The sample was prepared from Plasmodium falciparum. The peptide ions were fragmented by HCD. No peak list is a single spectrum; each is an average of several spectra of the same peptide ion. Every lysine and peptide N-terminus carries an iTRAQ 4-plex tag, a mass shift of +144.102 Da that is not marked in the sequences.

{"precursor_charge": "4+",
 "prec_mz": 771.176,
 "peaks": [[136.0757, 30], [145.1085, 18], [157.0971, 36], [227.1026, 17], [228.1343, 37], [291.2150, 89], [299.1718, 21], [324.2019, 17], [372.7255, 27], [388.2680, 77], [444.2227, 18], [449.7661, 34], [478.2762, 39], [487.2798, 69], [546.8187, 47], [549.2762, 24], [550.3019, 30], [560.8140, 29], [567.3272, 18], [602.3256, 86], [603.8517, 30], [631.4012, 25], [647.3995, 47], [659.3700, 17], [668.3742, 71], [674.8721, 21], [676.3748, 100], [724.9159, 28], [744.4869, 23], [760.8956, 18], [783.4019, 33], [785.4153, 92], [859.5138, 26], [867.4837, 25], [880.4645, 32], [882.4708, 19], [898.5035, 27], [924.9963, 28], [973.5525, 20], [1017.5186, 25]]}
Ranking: {"KTEPATGFIDGDLIESFLDISRPK": "99%"}
Modifications: only the fixed ones; Intensity explained: 54%; Backbone bonds with an ion: 15 of 23; Residues the ladder does not order: K1-E3, A5-G7, G11-D12, S16-L18, S21-R22
Peak labels: 291.22 y1, 388.27 y2, 668.37 y10²⁺, 487.28 b7²⁺, 647.40 b3, 478.28 b7-H2O²⁺, 449.77 b6-H2O²⁺, 603.85 y9²⁺, 560.81 b8²⁺, 925.00 y15²⁺, 724.92 y11²⁺, 372.73 b4²⁺, 859.51 y6, 867.48 y14²⁺, 631.40 y4, 744.49 y5, 674.87 b10²⁺, 973.55 b7, 760.90 b12²⁺, 145.11 intact tag, 659.37 y10-H2O²⁺, 227.10 EP internal, 324.20 b3²⁺